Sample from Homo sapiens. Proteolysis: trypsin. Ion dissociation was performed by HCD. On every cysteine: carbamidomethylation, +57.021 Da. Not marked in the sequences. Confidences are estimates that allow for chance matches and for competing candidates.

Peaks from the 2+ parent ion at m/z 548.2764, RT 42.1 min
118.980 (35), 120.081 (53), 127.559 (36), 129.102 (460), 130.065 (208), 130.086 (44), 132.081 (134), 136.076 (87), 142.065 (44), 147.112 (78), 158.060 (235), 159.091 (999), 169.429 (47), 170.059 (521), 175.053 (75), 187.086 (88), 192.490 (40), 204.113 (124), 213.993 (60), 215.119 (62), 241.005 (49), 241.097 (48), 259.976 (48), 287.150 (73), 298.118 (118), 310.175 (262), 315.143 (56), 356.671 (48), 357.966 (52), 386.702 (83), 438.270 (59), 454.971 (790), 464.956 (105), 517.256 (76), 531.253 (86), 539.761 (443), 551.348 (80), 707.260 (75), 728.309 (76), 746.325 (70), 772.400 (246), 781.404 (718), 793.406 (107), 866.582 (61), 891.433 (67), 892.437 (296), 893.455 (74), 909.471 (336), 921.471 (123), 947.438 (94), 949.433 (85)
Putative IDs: {"WQDDLKYK": 0.99}
PTMs: none | Calculated mass: 1094.5397 Da | Precursor error: -1.3 ppm | Share of listed intensity explained: 50% | Cleavages seen: 6 of 7 | Protein: MOB kinase activator 3B (MOB3B, Q86TA1) | Protein positions: 100-107 | Organism: Homo sapiens | Order not shown by the fragments: none
Assignments: 129.102 y1-H2O | 130.086 y1-NH3 | 136.076 immonium Y | 147.112 y1 | 159.091 immonium W | 287.150 a2 | 298.118 b2-NH3 | 310.175 y2 | 315.143 b2 | 438.270 y3 | 539.761 prec-NH3 2+ | 551.348 y4 | 781.404 y6 | 892.437 y7-NH3 | 909.471 y7 | 949.433 b7